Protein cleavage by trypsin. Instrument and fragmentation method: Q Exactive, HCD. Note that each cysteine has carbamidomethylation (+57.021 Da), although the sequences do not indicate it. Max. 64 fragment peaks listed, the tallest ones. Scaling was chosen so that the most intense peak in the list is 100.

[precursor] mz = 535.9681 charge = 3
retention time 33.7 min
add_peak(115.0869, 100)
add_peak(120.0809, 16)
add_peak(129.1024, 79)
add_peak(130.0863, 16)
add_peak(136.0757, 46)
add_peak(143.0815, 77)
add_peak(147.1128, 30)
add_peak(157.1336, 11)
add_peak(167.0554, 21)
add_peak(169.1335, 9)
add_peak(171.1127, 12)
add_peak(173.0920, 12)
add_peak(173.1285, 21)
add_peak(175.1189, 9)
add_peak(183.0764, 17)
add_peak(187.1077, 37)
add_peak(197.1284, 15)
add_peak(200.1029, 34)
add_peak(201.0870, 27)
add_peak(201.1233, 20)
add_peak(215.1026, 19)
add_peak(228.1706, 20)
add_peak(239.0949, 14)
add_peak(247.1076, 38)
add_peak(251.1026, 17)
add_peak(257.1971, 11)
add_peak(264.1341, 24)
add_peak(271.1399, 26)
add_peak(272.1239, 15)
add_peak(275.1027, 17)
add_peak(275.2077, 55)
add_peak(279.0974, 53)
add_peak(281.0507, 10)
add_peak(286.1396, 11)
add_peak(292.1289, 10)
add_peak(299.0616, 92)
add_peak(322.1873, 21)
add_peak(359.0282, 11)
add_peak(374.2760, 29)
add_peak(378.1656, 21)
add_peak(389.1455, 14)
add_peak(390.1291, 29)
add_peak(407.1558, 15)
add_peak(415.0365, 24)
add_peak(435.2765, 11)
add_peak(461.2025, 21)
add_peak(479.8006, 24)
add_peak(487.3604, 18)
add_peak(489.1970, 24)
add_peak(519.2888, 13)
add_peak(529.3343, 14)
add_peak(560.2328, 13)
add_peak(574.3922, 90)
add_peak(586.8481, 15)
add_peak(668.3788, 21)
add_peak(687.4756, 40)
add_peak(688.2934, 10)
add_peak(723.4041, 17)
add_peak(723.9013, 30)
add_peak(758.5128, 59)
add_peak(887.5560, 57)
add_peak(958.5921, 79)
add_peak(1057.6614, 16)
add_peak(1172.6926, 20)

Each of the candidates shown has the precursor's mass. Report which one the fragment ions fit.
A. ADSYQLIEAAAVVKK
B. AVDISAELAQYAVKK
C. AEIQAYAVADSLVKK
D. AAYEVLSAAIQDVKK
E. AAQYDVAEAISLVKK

Select E (AAQYDVAEAISLVKK). Ion types: b and y; matched: 3 for A, 5 for B, 6 for C, 4 for D and 17 for E.

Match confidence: confident, 99%
Fragment matches:
115.0869,a2
129.1024,y1-H2O
130.0863,y1-NH3
136.0757,Y immonium
143.0815,b2
147.1128,y1
171.1127,int(VA)
173.0920,int(AE-CO)
173.1285,int(IS-CO)
183.0764,int(AE-H2O)
187.1077,int(DV-CO)
200.1029,int(AQ)
201.0870,int(AE)
201.1233,int(IS)
215.1026,int(DV)
228.1706,int(VK)
251.1026,int(YD-CO)
257.1971,y2-H2O
264.1341,int(QY-CO)
271.1399,b3
272.1239,int(AEA)
275.2077,y2
279.0974,int(YD)
286.1396,int(DVA)
292.1289,int(QY)
374.2760,y3
378.1656,int(YDV)
407.1558,int(QYD)
435.2765,y8-H2O 2+
479.8006,y9 2+
487.3604,y4
529.3343,y10 2+
574.3922,y5
586.8481,y11 2+
668.3788,y12 2+
687.4756,y6
723.4041,y13-H2O 2+
723.9013,y13-NH3 2+
758.5128,y7
887.5560,y8
958.5921,y9
1057.6614,y10
1172.6926,y11